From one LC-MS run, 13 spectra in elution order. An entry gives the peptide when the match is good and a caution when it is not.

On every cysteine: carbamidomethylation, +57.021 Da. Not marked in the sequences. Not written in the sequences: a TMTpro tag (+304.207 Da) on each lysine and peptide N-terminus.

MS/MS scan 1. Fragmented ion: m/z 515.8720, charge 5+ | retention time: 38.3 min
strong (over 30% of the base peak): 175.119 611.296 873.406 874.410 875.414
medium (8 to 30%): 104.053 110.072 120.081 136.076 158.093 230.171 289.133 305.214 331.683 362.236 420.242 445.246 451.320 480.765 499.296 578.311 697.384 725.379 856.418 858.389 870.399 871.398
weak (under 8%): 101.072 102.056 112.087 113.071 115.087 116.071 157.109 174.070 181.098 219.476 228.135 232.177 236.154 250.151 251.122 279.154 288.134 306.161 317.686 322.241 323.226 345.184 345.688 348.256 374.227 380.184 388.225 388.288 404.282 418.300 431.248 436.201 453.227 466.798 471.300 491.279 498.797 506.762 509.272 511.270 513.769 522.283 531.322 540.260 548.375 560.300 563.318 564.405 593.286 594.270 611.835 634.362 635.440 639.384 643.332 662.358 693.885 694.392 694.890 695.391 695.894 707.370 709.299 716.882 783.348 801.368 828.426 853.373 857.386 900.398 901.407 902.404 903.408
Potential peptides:
1. GHYLNATAGTCEEM(+15.99)IKR (uncertain)
2. GHYLNATAGTCEEM(+15.99)LKR (uncertain)
Mass alone cannot separate the I and L versions.
Identified fragments (top candidate): imm(E) at 102.056; imm(M) at 104.053; imm(H) at 110.072; imm(R-NH3) at 112.087; imm(Y) at 136.076; y(1)-H2O at 157.109; y(1)-NH3 at 158.093; y(1) at 175.119; b(2)++ at 250.151; whole tag at 305.214; b(3)++ at 331.683; b(1) at 362.236; b(4)++ at 388.225; b(5)++ at 445.246; y(5)-CH4SO++ at 466.798; a(2) at 471.300; b(6)++ at 480.765; y(5)++ at 498.797; b(2) at 499.296; b(7)-H2O++ at 522.283; y(6)-CH4SO++ at 531.322; y(6)++ at 563.318; a(3) at 634.362; y(7)++ at 643.332; b(3) at 662.358

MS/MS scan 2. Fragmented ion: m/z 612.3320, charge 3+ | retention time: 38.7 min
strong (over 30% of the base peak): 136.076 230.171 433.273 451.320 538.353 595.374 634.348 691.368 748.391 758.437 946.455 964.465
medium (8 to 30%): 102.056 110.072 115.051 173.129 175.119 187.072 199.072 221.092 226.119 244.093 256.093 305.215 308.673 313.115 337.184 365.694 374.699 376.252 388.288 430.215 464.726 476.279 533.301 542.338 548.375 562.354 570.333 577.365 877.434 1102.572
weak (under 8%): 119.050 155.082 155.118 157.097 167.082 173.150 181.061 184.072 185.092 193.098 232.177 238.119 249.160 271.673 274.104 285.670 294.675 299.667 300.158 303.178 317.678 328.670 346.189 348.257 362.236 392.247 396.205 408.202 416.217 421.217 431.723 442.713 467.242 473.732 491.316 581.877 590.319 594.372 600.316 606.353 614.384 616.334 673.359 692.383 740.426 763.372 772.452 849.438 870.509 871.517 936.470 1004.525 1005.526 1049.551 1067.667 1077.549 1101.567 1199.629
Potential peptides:
1. GNGTGGESIYGSK (secure)
Identified fragments: imm(E) at 102.056; internal GG at 115.051; imm(Y) at 136.076; internal GE at 187.072; internal YG-CO at 193.098; internal YG at 221.092; internal GGE at 244.093; internal GES-H2O at 256.093; internal GES at 274.104; whole tag at 305.215; b(1) at 362.236; y(1) at 451.320; b(2) at 476.279; b(3) at 533.301; y(2) at 538.353; y(3)-H2O at 577.365; y(3) at 595.374; a(4) at 606.353; b(4)-H2O at 616.334; b(4) at 634.348; b(5)-H2O at 673.359; b(5) at 691.368; y(4)-H2O at 740.426; b(6) at 748.391; y(4) at 758.437; a(7) at 849.438; y(5) at 871.517; b(7) at 877.434; a(8) at 936.470; b(8)-H2O at 946.455; b(8) at 964.465; a(9) at 1049.551; b(9) at 1077.549

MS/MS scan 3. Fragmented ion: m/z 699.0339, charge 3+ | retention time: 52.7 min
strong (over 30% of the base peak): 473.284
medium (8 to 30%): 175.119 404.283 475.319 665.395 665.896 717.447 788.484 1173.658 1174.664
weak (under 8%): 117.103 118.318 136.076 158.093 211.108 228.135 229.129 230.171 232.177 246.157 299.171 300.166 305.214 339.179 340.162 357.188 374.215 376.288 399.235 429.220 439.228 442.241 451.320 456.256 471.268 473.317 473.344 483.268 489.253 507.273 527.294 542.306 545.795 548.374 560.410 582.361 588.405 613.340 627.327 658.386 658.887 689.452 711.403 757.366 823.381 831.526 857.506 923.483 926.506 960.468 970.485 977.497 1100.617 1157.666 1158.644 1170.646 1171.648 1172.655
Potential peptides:
1. TREGNDLYMEMK (probable)
Identified fragments: imm(Y) at 136.076; whole tag at 305.214; y(1) at 451.320; b(6)++ at 489.253; b(7)++ at 545.795; y(2) at 582.361; b(8)++ at 627.327; y(3) at 711.403; b(10)++ at 757.366; b(6)-NH3 at 960.468; b(6) at 977.497

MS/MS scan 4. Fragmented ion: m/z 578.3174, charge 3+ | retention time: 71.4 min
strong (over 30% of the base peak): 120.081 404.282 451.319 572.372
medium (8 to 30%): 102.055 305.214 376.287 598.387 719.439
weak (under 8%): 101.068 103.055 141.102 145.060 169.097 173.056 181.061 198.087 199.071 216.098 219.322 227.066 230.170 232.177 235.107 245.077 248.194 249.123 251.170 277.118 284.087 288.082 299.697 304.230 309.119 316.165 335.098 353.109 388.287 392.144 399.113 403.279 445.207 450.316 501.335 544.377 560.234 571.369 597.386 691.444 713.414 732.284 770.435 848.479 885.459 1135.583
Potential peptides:
1. VPAFEDGDFK (secure)
Identified fragments: imm(E) at 102.055; imm(F) at 120.081; internal PA-CO at 141.102; internal DG-CO at 145.060; internal PA at 169.097; internal DG at 173.056; internal ED-H2O at 227.066; internal ED at 245.077; internal FE-CO at 249.123; internal FE at 277.118; internal DGD at 288.082; y(2)++ at 299.697; whole tag at 305.214; internal PAF at 316.165; a(1) at 376.287; internal FED at 392.144; b(1) at 404.282; internal PAFE at 445.207; y(1) at 451.319; b(2) at 501.335; a(3) at 544.377; internal PAFED at 560.234; b(3) at 572.372; y(2) at 598.387; a(4) at 691.444; y(3) at 713.414; b(4) at 719.439; y(4) at 770.435; b(5) at 848.479; y(5) at 885.459

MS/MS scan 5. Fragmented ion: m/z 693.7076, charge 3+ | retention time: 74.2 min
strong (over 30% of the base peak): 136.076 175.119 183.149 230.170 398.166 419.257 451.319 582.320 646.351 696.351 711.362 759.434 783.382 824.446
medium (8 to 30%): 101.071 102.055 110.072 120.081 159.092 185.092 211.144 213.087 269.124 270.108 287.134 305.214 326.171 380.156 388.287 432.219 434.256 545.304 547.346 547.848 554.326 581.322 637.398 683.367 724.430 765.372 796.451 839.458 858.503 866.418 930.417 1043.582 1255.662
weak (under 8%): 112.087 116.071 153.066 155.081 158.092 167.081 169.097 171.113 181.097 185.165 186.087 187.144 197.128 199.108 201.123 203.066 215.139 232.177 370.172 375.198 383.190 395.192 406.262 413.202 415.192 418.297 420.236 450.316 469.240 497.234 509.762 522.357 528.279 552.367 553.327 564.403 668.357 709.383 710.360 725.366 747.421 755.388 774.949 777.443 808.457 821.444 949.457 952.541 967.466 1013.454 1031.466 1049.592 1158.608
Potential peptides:
1. NYELPDGQVITIGAER (secure)
Identified fragments: imm(Q) at 101.071; imm(E) at 102.055; imm(R-NH3) at 112.087; imm(Y) at 136.076; y(1)-NH3 at 158.092; y(1) at 175.119; internal PDG at 270.108; y(2)-NH3 at 287.134; whole tag at 305.214; internal LPD at 326.171; y(3) at 375.198; internal LPDG at 383.190; internal PDGQ at 398.166; y(4)-NH3 at 415.192; b(1) at 419.257; y(4) at 432.219; internal PDGQV at 497.234; y(5)-NH3 at 528.279; y(5) at 545.304; a(2) at 554.326; b(2) at 582.320; y(6) at 646.351; a(3) at 683.367; b(3) at 711.362; y(7) at 759.434; a(4) at 796.451; b(4) at 824.446; y(8) at 858.503; y(10) at 1043.582; y(11) at 1158.608; y(12) at 1255.662

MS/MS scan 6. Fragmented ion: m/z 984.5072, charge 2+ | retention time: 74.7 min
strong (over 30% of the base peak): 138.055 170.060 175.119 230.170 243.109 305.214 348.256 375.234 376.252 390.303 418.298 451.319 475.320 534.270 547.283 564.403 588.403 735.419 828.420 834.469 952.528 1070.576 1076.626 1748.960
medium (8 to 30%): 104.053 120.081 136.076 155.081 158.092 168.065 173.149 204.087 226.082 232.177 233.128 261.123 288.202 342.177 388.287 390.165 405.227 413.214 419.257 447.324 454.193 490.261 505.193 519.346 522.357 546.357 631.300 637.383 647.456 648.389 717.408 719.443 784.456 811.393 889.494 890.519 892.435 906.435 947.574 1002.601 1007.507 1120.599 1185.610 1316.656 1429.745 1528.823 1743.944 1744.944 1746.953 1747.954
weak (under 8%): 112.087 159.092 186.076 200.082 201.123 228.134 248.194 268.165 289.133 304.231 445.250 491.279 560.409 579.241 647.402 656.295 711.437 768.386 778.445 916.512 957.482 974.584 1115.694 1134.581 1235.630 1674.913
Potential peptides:
1. AVLMDLEPGTM(+15.99)DSLR (uncertain)
2. AVLMDLEPGTM(+15.99)DSIR (uncertain)
Mass alone cannot separate the I and L versions.
Identified fragments (top candidate): imm(M) at 104.053; imm(R-NH3) at 112.087; y(1)-NH3 at 158.092; y(1) at 175.119; y(2) at 288.202; whole tag at 305.214; a(1) at 348.256; y(3) at 375.234; b(1) at 376.252; a(2) at 447.324; b(2) at 475.320; y(4) at 490.261; a(3) at 560.409; b(3) at 588.403; b(4) at 719.443; y(8)-CH4SO at 828.420; b(5) at 834.469

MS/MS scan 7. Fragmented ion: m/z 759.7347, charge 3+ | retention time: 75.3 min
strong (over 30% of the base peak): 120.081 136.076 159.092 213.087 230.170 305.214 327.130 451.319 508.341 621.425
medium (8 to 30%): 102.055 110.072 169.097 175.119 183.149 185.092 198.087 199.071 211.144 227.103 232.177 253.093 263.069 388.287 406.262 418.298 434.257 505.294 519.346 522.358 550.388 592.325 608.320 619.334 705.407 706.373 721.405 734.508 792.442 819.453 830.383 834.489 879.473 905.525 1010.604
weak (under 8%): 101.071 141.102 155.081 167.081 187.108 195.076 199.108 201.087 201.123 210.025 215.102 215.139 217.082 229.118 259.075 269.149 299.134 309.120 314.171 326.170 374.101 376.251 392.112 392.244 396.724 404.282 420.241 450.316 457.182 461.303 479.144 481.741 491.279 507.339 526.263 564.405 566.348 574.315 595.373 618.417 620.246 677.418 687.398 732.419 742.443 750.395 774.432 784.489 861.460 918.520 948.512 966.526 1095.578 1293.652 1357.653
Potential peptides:
1. EASLSSSEM(+15.99)DWILGK (secure)
Identified fragments: imm(E) at 102.055; imm(W) at 159.092; whole tag at 305.214; internal EM(+15.99)D-H2O at 374.101; internal EM(+15.99)D at 392.112; a(1) at 406.262; b(1) at 434.257; y(1) at 451.319; internal SEM(+15.99)D at 479.144; b(2) at 505.294; y(2) at 508.341; b(3)-H2O at 574.315; b(3) at 592.325; y(3) at 621.425; a(4) at 677.418; b(4)-H2O at 687.398; b(4) at 705.407; y(4) at 734.508; b(5)-H2O at 774.432; b(5) at 792.442; b(6)-H2O at 861.460; b(6) at 879.473

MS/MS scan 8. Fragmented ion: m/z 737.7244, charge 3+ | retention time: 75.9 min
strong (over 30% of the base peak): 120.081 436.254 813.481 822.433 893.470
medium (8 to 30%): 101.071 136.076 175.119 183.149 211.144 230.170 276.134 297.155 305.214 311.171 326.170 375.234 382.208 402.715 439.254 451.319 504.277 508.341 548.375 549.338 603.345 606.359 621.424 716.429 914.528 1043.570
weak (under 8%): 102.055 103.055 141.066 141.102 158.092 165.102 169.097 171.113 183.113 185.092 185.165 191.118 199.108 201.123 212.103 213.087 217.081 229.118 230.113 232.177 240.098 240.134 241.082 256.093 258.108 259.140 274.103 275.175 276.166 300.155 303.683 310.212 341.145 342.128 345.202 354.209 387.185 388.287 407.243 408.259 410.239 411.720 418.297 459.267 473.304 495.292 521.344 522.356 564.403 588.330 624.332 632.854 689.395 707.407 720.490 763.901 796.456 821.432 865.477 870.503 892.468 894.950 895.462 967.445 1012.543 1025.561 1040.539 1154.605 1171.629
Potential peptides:
1. MIGTDAFQETPIVEVTR (secure)
Identified fragments: imm(Q) at 101.071; imm(E) at 102.055; imm(F) at 120.081; y(1)-NH3 at 158.092; internal IG at 171.113; y(1) at 175.119; internal VT-H2O at 183.113; internal PI-CO at 183.149; internal TP at 199.108; internal VT at 201.123; internal PI at 211.144; internal TD at 217.081; internal VE at 229.118; internal QE-CO at 230.113; internal QE-H2O at 240.098; internal GTD-H2O at 256.093; internal QE at 258.108; y(2)-NH3 at 259.140; internal GTD at 274.103; internal FQ at 276.134; y(2) at 276.166; whole tag at 305.214; internal PIV at 310.212; y(3) at 375.234; internal IGTD at 387.185; y(7)++ at 407.243; a(1) at 408.259; b(1) at 436.254; internal PIVE at 439.254; y(4) at 504.277; a(2) at 521.344; b(2) at 549.338; y(5) at 603.345; b(3) at 606.359; b(4)-H2O at 689.395; b(4) at 707.407; y(6) at 716.429; y(7)-NH3 at 796.456; y(7) at 813.481; b(5) at 822.433; a(6) at 865.477; b(6) at 893.470; y(8) at 914.528; a(7) at 1012.543; y(9)-H2O at 1025.561; b(7) at 1040.539; y(9) at 1043.570; y(10)-NH3 at 1154.605; y(10) at 1171.629

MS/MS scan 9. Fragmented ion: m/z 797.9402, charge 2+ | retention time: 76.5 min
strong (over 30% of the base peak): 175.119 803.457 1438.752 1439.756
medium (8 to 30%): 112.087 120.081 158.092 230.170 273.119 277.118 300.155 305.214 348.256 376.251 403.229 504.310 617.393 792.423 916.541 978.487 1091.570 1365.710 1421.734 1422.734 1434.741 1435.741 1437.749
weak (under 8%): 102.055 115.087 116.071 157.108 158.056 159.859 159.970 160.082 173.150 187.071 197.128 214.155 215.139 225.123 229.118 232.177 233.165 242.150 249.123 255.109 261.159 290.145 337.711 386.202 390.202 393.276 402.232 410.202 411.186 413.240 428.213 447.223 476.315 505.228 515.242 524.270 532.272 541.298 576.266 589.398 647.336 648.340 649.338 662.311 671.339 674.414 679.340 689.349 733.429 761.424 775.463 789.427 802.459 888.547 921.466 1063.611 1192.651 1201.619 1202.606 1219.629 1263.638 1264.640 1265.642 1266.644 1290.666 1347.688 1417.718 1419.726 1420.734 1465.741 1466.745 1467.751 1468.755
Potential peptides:
1. AQLGEIFELDR (secure)
Identified fragments: imm(E) at 102.055; imm(R-NH3) at 112.087; imm(F) at 120.081; y(1)-H2O at 157.108; y(1)-NH3 at 158.092; y(1) at 175.119; internal GE at 187.071; internal QL-CO at 214.155; internal LD at 229.118; internal IF-CO at 233.165; internal QL at 242.150; internal FE-CO at 249.123; internal IF at 261.159; y(2)-NH3 at 273.119; internal FE at 277.118; y(2) at 290.145; internal LGE at 300.155; whole tag at 305.214; a(1) at 348.256; b(1) at 376.251; y(3)-NH3 at 386.202; internal EIF at 390.202; y(3) at 403.229; internal LGEI at 413.240; internal QLGE at 428.213; internal GEIF at 447.223; a(2) at 476.315; b(2) at 504.310; internal FELD at 505.228; y(4)-NH3 at 515.242; y(4) at 532.272; a(3) at 589.398; b(3) at 617.393; y(5)-NH3 at 662.311; b(4) at 674.414; y(5) at 679.340; a(5) at 775.463; precursor-NH3++ at 789.427; y(6) at 792.423; b(5) at 803.457; a(6) at 888.547; b(6) at 916.541; y(7) at 921.466; y(8) at 978.487; b(7) at 1063.611; y(9) at 1091.570; b(8) at 1192.651; y(10)-H2O at 1201.619; y(10)-NH3 at 1202.606; y(10) at 1219.629

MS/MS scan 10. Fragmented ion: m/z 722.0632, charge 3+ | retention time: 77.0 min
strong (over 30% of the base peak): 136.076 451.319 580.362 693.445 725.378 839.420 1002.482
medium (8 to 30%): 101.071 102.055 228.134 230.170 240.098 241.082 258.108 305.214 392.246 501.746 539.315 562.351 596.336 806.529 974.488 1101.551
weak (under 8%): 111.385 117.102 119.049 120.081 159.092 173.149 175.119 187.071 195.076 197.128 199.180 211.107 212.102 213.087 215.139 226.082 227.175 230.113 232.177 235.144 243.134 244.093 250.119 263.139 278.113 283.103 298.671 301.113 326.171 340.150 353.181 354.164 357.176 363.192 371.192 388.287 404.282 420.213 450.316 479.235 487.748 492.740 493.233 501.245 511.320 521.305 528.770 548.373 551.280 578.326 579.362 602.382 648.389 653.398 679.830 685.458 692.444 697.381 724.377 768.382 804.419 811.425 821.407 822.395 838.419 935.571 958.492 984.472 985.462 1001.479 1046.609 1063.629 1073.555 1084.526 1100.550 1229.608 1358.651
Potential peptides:
1. SFGENYVQEIIEK (secure)
Identified fragments: imm(Q) at 101.071; imm(E) at 102.055; imm(F) at 120.081; imm(Y) at 136.076; internal GE at 187.071; internal II-CO at 199.180; internal EI-CO at 215.139; internal EN-H2O at 226.082; internal II at 227.175; internal VQ at 228.134; internal QE-CO at 230.113; internal YV-CO at 235.144; internal QE-H2O at 240.098; internal EI at 243.134; internal EN at 244.093; internal NY-CO at 250.119; internal QE at 258.108; internal YV at 263.139; internal NY at 278.113; internal GEN-H2O at 283.103; internal GEN at 301.113; whole tag at 305.214; internal QEI-H2O at 353.181; internal VQE at 357.176; internal QEI at 371.192; b(1) at 392.246; y(1) at 451.319; a(2) at 511.320; b(2)-H2O at 521.305; b(2) at 539.315; y(2)-H2O at 562.351; b(3)-H2O at 578.326; y(2) at 580.362; b(3) at 596.336; y(3) at 693.445; a(4) at 697.381; b(4) at 725.378; y(4) at 806.529; a(5) at 811.425; b(5)-H2O at 821.407; b(5)-NH3 at 822.395; b(5) at 839.420; y(5) at 935.571; a(6) at 974.488; b(6)-H2O at 984.472; b(6)-NH3 at 985.462; b(6) at 1002.482; y(6)-NH3 at 1046.609; y(6) at 1063.629; a(7) at 1073.555; b(7)-NH3 at 1084.526; b(7) at 1101.551; b(8) at 1229.608; b(9) at 1358.651

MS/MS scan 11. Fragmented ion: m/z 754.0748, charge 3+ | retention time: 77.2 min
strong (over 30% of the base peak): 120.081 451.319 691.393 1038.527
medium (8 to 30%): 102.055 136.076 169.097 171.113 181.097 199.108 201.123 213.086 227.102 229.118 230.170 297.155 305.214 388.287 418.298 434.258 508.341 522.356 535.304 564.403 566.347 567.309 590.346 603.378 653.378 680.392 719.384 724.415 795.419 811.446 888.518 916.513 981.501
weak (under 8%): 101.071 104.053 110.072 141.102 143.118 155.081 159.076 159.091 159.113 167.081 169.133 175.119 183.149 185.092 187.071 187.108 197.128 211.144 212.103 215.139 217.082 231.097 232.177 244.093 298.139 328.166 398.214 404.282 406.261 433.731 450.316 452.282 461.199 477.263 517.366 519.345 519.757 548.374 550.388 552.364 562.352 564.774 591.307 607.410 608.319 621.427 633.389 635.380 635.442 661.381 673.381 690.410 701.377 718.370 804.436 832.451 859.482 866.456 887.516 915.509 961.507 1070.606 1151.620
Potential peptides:
1. FDIDANGILSVSASDK (probable)
Identified fragments: imm(F) at 120.081; whole tag at 305.214; y(1) at 451.319; b(1) at 452.282; y(2) at 566.347; b(2) at 567.309; y(3) at 653.378; b(3) at 680.392; y(4) at 724.415; b(4) at 795.419; y(5) at 811.446; b(5) at 866.456

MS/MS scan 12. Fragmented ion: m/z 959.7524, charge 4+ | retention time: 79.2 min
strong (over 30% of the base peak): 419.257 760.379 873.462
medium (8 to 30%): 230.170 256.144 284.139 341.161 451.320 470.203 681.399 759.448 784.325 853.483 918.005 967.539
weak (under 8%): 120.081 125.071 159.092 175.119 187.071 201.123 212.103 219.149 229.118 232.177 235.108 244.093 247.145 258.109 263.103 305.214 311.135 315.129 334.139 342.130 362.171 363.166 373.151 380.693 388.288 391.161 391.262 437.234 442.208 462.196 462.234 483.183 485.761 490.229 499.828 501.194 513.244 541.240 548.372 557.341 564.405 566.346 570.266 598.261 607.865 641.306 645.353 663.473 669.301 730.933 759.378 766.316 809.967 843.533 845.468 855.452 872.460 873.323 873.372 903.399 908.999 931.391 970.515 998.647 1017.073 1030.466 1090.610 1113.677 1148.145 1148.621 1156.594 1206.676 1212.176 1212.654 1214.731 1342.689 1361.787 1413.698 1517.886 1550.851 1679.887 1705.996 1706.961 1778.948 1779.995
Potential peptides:
1. NPEDIPWGEAGADFVVESTGVFTDKDK (secure)
Identified fragments: imm(F) at 120.081; imm(W) at 159.092; internal GE at 187.071; internal DI-CO at 201.123; internal FV-CO at 219.149; internal DI at 229.118; internal DF-CO at 235.108; internal GAD at 244.093; internal FV at 247.145; internal PW-CO at 256.144; internal GEA at 258.109; internal DF at 263.103; internal PW at 284.139; whole tag at 305.214; internal GEAG at 315.129; internal ADF at 334.139; internal PWG at 341.161; internal PED at 342.130; internal DFV at 362.171; internal WGE at 373.151; internal GADF at 391.161; a(1) at 391.262; b(1) at 419.257; y(1) at 451.320; internal PWGE at 470.203; y(3)++ at 499.828; internal PWGEA at 541.240; y(4)++ at 557.341; y(2) at 566.346; internal PWGEAG at 598.261; y(5)++ at 607.865; b(3) at 645.353; y(6)++ at 681.399; y(7)++ at 730.933; y(8)++ at 759.448; b(4) at 760.379; y(9)++ at 809.967; a(5) at 845.468; y(10)++ at 853.483; b(5)-H2O at 855.452; b(5) at 873.462; y(11)-H2O++ at 908.999; y(11)++ at 918.005; y(12)++ at 967.539; b(6) at 970.515; y(3) at 998.647; y(13)++ at 1017.073; y(14)++ at 1090.610; y(4) at 1113.677; b(7) at 1156.594; y(5) at 1214.731; y(6) at 1361.787; b(10) at 1413.698; y(8) at 1517.886

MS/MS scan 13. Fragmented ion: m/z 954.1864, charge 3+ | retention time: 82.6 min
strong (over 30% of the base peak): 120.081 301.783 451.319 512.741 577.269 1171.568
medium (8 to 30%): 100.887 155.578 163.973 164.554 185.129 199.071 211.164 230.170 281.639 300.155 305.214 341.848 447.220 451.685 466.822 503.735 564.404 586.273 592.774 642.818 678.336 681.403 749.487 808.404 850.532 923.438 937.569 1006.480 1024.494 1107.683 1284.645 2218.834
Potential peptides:
1. SGETEDTFIADLAVGLSTGQIK (probable)
Identified fragments: imm(F) at 120.081; internal IA at 185.129; internal IAD at 300.155; whole tag at 305.214; y(1) at 451.319; y(2) at 564.404; y(4) at 749.487; b(5) at 808.404; y(5) at 850.532; b(6) at 923.438; y(6) at 937.569; b(7)-H2O at 1006.480; b(7) at 1024.494; y(8) at 1107.683; b(9) at 1284.645

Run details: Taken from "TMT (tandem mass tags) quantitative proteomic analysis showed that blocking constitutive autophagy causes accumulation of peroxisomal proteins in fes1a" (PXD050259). Sample from Arabidopsis thaliana. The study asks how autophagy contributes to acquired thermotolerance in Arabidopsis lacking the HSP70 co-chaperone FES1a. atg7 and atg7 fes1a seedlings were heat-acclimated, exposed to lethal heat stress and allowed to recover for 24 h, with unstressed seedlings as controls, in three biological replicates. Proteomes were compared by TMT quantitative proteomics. The peptides result from digestion with trypsin. Peptides were fragmented with HCD and the spectra were recorded on Q Exactive HF.